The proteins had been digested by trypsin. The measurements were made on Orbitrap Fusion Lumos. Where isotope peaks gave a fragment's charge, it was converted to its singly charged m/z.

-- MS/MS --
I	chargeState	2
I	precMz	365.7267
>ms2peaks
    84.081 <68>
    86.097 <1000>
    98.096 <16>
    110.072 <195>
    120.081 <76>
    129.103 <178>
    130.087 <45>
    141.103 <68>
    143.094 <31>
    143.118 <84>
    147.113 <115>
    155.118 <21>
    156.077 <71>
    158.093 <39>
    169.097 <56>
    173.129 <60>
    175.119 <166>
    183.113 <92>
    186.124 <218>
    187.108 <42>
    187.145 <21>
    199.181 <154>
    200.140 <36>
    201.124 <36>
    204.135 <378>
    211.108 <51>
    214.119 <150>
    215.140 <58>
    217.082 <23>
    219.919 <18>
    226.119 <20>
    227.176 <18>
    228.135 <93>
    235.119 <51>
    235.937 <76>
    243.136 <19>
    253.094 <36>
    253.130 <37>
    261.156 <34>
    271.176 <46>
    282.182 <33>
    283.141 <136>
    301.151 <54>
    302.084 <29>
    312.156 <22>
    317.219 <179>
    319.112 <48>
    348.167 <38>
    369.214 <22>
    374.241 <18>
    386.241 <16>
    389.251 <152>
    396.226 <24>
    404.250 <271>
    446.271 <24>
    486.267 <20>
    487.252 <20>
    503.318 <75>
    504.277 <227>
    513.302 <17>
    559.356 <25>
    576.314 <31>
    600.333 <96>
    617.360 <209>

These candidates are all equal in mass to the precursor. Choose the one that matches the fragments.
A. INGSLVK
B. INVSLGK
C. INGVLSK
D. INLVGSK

Choose B, INVSLGK. The number of matched b and y ions is 4 for A, 7 for B, 4 for C and 4 for D.

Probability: 0.99
Peak identities: 84.081 [immonium K-NH3]; 86.097 [immonium L/I]; 129.103 [y1-H2O]; 130.087 [y1-NH3]; 147.113 [y1]; 173.129 [SL-CO internal]; 183.113 [SL-H2O internal]; 186.124 [y2-H2O]; 187.108 [y2-NH3]; 200.140 [a2]; 201.124 [SL internal]; 204.135 [y2]; 211.108 [b2-NH3]; 214.119 [NV internal]; 228.135 [b2]; 283.141 [NVS-H2O internal]; 301.151 [NVS internal]; 317.219 [y3]; 386.241 [y4-H2O]; 396.226 [b4-H2O]; 404.250 [y4]; 503.318 [y5]; 600.333 [y6-NH3]; 617.360 [y6]